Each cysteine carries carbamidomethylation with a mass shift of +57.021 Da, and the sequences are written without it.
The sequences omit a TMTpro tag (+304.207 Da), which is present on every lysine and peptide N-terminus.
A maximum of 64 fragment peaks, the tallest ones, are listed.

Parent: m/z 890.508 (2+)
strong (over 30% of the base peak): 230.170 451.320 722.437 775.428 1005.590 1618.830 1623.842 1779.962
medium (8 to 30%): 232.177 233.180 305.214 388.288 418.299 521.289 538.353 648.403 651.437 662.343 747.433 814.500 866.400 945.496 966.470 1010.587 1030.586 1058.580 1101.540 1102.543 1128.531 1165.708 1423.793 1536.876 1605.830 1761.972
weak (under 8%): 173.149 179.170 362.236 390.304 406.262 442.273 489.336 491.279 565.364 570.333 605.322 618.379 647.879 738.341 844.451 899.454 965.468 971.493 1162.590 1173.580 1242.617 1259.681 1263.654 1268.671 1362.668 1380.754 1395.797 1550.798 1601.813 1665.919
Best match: GENGLP[Oxidation]GLP[Oxidation]GTK - 0.75
Labelled peaks:
| m/z | ion |
|---|---|
| 451.320 | y1+ +K |
| 722.437 | y4+ +P[Oxidation]GT |
| 1005.590 | y7+ +P[Oxidation]GL |
| 362.236 | b1+ +G |
| 491.279 | b2+ +E |
| 605.322 | b3+ +N |
| 662.343 | b4+ +G |
| 775.428 | b5+ +L |
| 945.496 | b7+ +P[Oxidation]G |
| 1058.580 | b8+ +L |
| 747.433 | a5+ |
| 1030.586 | a8+ |
| 305.214 | whole tag |

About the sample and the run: The sample originates from Python bivittatus. The sample: material: heart ventricle tissue; mixed: pooled feeding timepoints (TMT multiplex). The proteins had been digested by trypsin. The measurements were made on Q Exactive HF-X. Peaks come from MaxQuant's processed lists, in which most multiply charged fragments are given as 1+.